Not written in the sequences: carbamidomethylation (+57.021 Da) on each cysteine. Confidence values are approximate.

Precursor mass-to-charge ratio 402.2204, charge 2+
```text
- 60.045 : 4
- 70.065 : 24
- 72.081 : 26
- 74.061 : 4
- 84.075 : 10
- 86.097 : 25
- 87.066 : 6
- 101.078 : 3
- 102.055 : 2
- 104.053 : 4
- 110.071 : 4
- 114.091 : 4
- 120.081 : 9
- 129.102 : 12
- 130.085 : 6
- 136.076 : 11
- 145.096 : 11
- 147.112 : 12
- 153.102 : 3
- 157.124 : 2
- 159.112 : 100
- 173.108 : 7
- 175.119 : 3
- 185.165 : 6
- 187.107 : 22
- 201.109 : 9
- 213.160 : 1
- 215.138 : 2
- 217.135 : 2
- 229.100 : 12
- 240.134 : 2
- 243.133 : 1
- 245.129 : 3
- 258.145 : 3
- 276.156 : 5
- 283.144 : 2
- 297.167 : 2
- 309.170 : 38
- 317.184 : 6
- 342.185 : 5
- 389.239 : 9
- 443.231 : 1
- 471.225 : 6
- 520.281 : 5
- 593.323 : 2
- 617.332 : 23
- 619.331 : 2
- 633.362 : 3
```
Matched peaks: 60.045: a1; 70.065: imm. P; 72.081: imm. V; 86.097: imm. L/I; 102.055: imm. E; 104.053: imm. M; 129.102: y1-H2O; 130.085: y1-NH3; 147.112: y1; 159.112: a2; 187.107: b2; 215.138: int. LE-CO; 217.135: int. ML-CO; 229.100: int. PM; 243.133: int. LE; 245.129: int. ML; 258.145: y2-H2O; 276.156: y2; 309.170: y5²⁺; 342.185: int. PML; 389.239: y3; 471.225: int. PMLE; 520.281: y4; 617.332: y5
Best hit: SVPMLEK
Conf.: 0.99
Molecular formula: C35H62N8O11S
Precursor mass error: +0.5 ppm
Bond coverage: 5 of 6
Observed mass: 802.426 Da

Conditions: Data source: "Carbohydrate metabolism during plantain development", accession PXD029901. Source species: Musa AAB Group. Conditions of this sample: material: fruit pulp; extract: phenol extraction, ammonium acetate precipitation, tryptic digest. Protease for the digest: trypsin. The spectra were recorded on Q Exactive.